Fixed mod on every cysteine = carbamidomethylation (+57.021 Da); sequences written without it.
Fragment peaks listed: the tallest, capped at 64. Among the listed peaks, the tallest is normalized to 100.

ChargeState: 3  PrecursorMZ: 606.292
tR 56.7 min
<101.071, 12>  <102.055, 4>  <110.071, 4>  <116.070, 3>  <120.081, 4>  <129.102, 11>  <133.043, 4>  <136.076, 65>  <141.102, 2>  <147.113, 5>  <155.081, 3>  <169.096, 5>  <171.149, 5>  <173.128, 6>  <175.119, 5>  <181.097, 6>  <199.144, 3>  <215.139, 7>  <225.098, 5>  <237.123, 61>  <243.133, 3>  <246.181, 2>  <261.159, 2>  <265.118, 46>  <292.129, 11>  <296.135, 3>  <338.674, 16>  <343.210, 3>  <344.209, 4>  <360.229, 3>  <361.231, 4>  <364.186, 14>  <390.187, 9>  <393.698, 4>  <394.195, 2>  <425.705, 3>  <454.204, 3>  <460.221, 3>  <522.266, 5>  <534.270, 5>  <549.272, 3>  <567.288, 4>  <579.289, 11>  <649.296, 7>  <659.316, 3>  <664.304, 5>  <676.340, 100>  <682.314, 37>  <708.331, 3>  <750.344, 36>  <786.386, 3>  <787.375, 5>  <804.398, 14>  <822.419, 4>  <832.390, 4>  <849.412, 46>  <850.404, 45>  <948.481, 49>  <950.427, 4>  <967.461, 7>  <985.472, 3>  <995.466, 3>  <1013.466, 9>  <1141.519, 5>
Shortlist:
  SHAGTLDPAYQPGPYSR	near certain
PTMs: none
Elemental formula: C80H117N23O26
Theoretical neutral mass: 1815.8540 Da
Intensity explained: 55%
Bonds covered: 12 of 16
Measured neutral mass: 1815.854 Da
Peaks accounted for:
676.340: y6
136.076: immonium Y
850.404: b9
682.314: b7
338.674: y6^2+
804.398: y7
101.071: immonium Q
579.289: y5
292.129: YQ internal
1013.466: b10
390.187: b8^2+
967.461: y8
215.139: TL internal
522.266: y4
175.119: y1
225.098: b2
787.375: y7-NH3
664.304: b7-H2O
1141.519: b11
169.096: PA internal
832.390: b9-H2O
567.288: b6
393.698: y7-H2O^2+
110.071: immonium H
950.427: y8-NH3
460.221: PAYQ internal
296.135: b3
454.204: b5
155.081: PG internal
425.705: b9^2+
786.386: y7-H2O
659.316: y6-NH3
549.272: b6-H2O
985.472: a10
141.102: PA-CO internal
Probable co-eluting peptide: TYVVTDNCIK (2+, m/z 606.80): y1 147.113, b2 265.118, b3 364.186, y4 534.270, y5 649.296, y6 750.344, y7 849.412, y8 948.481

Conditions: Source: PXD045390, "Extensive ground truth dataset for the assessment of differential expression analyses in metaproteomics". Enzyme used for proteolysis: trypsin. The peptide ions were fragmented by HCD; the mass spectrometer was Orbitrap Exploris 480.